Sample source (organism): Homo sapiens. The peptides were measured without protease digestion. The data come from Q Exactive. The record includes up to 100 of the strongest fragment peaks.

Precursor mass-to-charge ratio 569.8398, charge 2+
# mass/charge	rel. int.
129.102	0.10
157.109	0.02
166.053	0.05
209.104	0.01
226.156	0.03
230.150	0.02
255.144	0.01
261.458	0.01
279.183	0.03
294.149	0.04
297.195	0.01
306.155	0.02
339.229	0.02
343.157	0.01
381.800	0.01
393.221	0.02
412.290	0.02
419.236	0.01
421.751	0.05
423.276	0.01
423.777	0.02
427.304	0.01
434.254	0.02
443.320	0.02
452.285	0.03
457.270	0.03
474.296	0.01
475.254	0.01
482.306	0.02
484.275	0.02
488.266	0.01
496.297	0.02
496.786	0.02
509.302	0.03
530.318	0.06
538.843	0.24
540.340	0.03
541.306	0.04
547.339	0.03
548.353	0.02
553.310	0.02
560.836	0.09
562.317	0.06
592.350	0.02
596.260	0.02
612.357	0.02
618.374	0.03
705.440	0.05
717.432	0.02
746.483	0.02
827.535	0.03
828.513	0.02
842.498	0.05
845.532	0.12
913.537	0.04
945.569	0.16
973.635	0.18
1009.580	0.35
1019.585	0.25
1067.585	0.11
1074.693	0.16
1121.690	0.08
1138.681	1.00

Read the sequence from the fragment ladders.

From precursor m/z 569.8398 and charge 2+, the neutral mass comes to 1137.665 Da.

y ions: C-terminus first, starting mass water plus a proton (19.018):
y1 166.053: +147.035 = M(+15.99)
y2 294.149: +128.096 = K
y3 393.221: +99.072 = V
y5 592.350: +199.129 = a gap that fits A + K (order open)
y6 705.440: +113.090 = L/I
y7 842.498: +137.058 = H
y8 913.537: +71.039 = A
Beyond the last y ion, up to the whole peptide (MH+): 225.14 = a gap that fits K + P (order open)

The b ladder begins at 1.007 (a proton) and is read from the N-terminus:
b2 226.156: +225.149 = a gap that fits K + P (order open)
b3 297.195: +71.039 = A
b4 434.254: +137.059 = H
b5 547.339: +113.085 = L/I
b6 618.374: +71.035 = A
b8 845.532: +227.158 = a gap that fits A + R, or K + V (order open)
b9 973.635: +128.103 = K
Last b -> MH+ - H2O (whole peptide): 147.03 = M(+15.99)

The complement of y 393.221 lies 128.08 from b 618.374: K

Combined: {225.149}AHLAKVKM(+15.99). These steps give only the mass of each gap. Read L as L or I.

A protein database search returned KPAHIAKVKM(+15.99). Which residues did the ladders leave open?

KP accounts for the 225.149 gap (calc. 225.148).
Whole peptide: calculated 1137.669 Da, measured 1137.665.

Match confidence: very strong, 99%
Peak assignments:
166.053: y(1)
226.156: b(2)
230.150: y(2)-CH4SO
279.183: b(3)-H2O
294.149: y(2)
297.195: b(3)
393.221: y(3)
421.751: y(7)++
423.276: b(8)++
427.304: int. AKVK
434.254: b(4)
457.270: y(8)++
530.318: b(5)-NH3
547.339: b(5)
560.836: prec-H2O++
592.350: y(5)
618.374: b(6)
705.440: y(6)
827.535: b(8)-H2O
828.513: b(8)-NH3
842.498: y(7)
845.532: b(8)
913.537: y(8)
973.635: b(9)
1138.681: prec